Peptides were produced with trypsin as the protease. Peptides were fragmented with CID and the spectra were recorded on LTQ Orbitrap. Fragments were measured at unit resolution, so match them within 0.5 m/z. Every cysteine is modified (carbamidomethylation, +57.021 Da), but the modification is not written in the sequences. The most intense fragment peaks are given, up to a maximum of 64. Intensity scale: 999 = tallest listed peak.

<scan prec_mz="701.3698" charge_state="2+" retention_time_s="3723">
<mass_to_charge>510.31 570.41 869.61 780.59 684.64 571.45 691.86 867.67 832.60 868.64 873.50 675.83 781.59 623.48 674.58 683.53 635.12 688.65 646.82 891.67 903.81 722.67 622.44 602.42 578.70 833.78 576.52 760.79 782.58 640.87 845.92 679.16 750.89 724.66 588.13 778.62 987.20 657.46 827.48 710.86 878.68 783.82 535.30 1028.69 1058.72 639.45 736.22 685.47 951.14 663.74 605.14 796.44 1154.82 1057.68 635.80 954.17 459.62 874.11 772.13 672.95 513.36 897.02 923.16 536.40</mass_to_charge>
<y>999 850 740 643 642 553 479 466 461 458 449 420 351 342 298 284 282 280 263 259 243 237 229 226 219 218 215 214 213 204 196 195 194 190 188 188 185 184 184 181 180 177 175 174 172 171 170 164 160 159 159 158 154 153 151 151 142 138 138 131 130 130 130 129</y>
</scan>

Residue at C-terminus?
R (arginine).

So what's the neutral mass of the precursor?
Neutral mass: 1400.725 Da; formula: (m/z − 1.00728) × 2.

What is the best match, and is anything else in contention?
GGLFCSPLPGAGLR (prob. 99%)

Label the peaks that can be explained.
535.30 -> b5, 570.41 -> y6, 588.13 -> y11^2, 622.44 -> b6, 672.95 -> y13^2, 683.53 -> y7, 780.59 -> y8, 781.59 -> y8 13C, 832.60 -> b8, 833.78 -> b8 13C, 867.67 -> y9, 1057.68 -> b11